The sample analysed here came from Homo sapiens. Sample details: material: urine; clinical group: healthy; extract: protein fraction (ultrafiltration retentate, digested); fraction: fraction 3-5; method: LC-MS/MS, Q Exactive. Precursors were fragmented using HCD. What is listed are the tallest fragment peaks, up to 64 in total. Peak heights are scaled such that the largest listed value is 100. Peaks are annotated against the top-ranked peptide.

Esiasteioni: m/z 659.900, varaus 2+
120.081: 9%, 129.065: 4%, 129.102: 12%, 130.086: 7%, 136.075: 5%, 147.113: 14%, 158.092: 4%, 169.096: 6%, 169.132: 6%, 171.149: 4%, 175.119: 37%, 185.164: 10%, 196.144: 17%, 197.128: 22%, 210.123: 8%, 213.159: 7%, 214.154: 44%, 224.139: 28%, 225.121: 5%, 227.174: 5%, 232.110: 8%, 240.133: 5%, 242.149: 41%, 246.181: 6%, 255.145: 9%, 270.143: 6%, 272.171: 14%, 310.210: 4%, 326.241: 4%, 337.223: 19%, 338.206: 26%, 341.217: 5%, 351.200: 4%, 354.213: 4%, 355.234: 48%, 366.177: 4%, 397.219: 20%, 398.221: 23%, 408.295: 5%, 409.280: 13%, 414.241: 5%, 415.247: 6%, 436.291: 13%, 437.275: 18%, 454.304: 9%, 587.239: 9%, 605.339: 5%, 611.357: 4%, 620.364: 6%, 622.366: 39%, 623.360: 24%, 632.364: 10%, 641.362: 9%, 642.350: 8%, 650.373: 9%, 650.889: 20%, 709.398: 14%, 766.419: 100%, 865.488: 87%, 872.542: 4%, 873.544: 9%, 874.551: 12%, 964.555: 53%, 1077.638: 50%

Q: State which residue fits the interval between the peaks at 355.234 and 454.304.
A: The residue matching the gap of 99.070 is valine (V), residue mass 99.068.

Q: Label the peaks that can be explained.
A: y1 175.119 | y2 272.171 | y6 622.366 | y7 709.398 | y8 766.419 | y9 865.488 | y10 964.555 | y11 1077.638 | b2 242.149 | b3 355.234 | b4 454.304 | y1-NH3 158.092 | y2-NH3 255.145 | y3-NH3 354.213 | y6-NH3 605.339 | b2-H2O 224.139 | b2-NH3 225.121 | b3-H2O 337.223 | b3-NH3 338.206 | b4-H2O 436.291 | b4-NH3 437.275 | a2 214.154 | p-H2O²⁺ 650.889 | internal PV-CO 169.132 | internal LV-CO 185.164 | internal PV 197.128 | internal LV 213.159 | internal LL 227.174 | internal LLV 326.241 | internal PGPV 351.200

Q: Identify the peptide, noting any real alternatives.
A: QLLVVGSPGPVPR, good

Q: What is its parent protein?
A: Neural cell adhesion molecule L1 (L1CAM, P32004), residues 605 to 617.